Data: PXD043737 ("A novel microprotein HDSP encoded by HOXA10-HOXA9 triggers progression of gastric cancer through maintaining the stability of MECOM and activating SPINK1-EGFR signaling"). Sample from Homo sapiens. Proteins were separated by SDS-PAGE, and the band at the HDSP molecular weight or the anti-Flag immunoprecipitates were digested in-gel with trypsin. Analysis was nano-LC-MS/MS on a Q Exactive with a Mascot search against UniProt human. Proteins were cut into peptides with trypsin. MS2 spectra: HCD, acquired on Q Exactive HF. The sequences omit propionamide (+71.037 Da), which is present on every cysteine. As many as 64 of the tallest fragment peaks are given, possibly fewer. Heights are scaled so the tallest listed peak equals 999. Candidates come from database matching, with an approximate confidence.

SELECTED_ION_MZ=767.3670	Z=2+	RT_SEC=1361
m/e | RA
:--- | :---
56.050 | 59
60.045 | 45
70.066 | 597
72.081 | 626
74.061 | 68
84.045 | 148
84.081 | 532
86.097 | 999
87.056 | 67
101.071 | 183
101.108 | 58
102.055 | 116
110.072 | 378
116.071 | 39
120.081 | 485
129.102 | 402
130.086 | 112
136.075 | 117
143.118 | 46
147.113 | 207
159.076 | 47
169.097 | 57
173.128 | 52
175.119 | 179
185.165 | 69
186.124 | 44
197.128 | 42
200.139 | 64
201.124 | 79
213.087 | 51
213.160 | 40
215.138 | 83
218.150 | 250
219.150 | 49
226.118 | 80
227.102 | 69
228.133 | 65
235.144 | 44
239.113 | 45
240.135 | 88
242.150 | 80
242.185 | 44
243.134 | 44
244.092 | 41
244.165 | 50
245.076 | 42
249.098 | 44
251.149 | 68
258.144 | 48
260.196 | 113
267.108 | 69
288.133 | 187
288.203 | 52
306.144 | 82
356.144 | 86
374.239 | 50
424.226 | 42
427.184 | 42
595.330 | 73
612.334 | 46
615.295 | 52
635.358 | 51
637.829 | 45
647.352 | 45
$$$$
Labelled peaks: {"147.11": "y1+", "218.15": "y2+", "374.24": "y4+", "647.35": "y6+", "159.08": "b2+", "306.14": "b3+", "129.10": "y1-H2O+", "130.09": "y1-NH3+", "200.14": "y2-H2O+", "201.12": "y2-NH3+", "288.13": "b3-H2O+", "228.13": "internal GVA", "60.05": "immonium S", "72.08": "immonium V", "74.06": "immonium T", "84.05": "immonium E-H2O", "84.08": "immonium K-NH3", "101.11": "immonium K", "102.06": "immonium E", "110.07": "immonium H", "120.08": "immonium F", "219.15": "y2+ isotope"}
Plausible peptides: {"ASFVDEHTVCGVAK": "strong, 90%"}
Modifications: only the fixed ones | Formula: C66H104N18O22S | Theoretical neutral mass: 1532.7293 Da | Precursor mass error: -6.4 ppm | Explained intensity: 49% | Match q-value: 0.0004 | Organism: Homo sapiens | Residues whose order the peaks leave open: A1-S2, V4-T8, V9-C10, G11-V12